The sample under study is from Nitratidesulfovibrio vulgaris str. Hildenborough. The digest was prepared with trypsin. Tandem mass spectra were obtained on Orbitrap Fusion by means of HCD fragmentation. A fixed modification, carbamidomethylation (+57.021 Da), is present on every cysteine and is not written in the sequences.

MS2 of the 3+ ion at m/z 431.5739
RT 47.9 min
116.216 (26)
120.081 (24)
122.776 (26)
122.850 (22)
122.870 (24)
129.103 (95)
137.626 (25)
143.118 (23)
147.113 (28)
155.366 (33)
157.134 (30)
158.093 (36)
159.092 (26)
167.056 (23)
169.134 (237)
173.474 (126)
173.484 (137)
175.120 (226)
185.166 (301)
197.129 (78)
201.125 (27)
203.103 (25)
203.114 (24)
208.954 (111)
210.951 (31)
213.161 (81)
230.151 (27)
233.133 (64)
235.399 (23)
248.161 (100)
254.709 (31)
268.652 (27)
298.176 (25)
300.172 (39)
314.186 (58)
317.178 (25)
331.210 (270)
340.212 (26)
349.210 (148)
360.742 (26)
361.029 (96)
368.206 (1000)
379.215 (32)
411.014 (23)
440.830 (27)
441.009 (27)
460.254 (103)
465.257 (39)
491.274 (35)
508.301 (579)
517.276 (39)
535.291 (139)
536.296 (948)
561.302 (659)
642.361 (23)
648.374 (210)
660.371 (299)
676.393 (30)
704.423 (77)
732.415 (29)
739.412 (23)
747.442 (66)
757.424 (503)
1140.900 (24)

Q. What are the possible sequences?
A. RGPGPAPVTEGVR (99%)

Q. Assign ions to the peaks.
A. {"158.093": "y1-NH3", "169.134": "PV-CO internal", "175.120": "y1", "197.129": "PV internal", "201.125": "VT internal", "233.133": "b5++", "268.652": "b6++", "298.176": "PVT internal", "314.186": "y3-NH3", "317.178": "b7++", "331.210": "y3", "340.212": "a4", "368.206": "b4", "379.215": "y7++", "460.254": "y4", "465.257": "b5", "508.301": "a6", "536.296": "b6", "561.302": "y5", "642.361": "y6-H2O", "660.371": "y6", "704.423": "a8", "732.415": "b8", "739.412": "y7-H2O", "757.424": "y7"}

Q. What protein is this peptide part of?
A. Cytochrome c family protein (DVU_2483, Q728W9), residues 111 to 123.

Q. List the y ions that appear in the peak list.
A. y1, y3, y4, y5, y6 and y7.

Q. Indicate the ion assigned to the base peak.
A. The annotation at m/z 368.206 is b4, which stands for the first 4 residues (RGPG), charge 1+.